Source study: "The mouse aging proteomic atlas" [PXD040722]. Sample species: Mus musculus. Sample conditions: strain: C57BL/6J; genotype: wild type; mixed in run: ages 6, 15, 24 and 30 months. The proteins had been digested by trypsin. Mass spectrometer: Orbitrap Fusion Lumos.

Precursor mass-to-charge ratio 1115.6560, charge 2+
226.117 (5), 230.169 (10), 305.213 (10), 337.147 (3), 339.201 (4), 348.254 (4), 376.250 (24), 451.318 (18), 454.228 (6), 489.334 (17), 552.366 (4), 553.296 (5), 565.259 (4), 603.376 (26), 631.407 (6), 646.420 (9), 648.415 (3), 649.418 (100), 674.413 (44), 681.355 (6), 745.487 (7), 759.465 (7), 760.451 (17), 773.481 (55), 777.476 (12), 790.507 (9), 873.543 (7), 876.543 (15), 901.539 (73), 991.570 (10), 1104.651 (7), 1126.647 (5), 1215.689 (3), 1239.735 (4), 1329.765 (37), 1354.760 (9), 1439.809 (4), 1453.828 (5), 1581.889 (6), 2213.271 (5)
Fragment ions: {"226.117": "int. QP", "305.213": "cleaved tag", "339.201": "int. PQL", "348.254": "a1", "376.250": "b1", "451.318": "y1", "454.228": "int. PQLD", "489.334": "b2", "552.366": "y2", "553.296": "int. PQLDV", "603.376": "b3", "631.407": "y3-H2O", "646.420": "a4", "649.418": "y3", "674.413": "b4", "681.355": "int. PQLDVQ", "745.487": "a5", "759.465": "y4-H2O", "760.451": "y4-NH3", "773.481": "b5", "777.476": "y4", "873.543": "a6", "876.543": "y5", "901.539": "b6", "991.570": "y6", "1104.651": "y7", "1126.647": "b8", "1215.689": "y8-NH3", "1239.735": "b9", "1329.765": "y9", "1354.760": "b10", "1439.809": "y10-H2O", "1453.828": "b11", "1581.889": "b12"}
Candidate peptides: {"(tmtpro)-ALNAVQPQLDVQPTK(tmtpro)": "99%"}
Chemical formula: C87[13C]14H170N22[15N]4O29
Theoretical neutral mass: 2229.2978 Da
Matched intensity: 95%
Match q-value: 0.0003
Protein match: Lipoyl amidotransferase LIPT1, mitochondrial (Lipt1, Q8VCM4)
Location: 136-150
Residues whose order the peaks leave open: P7-Q8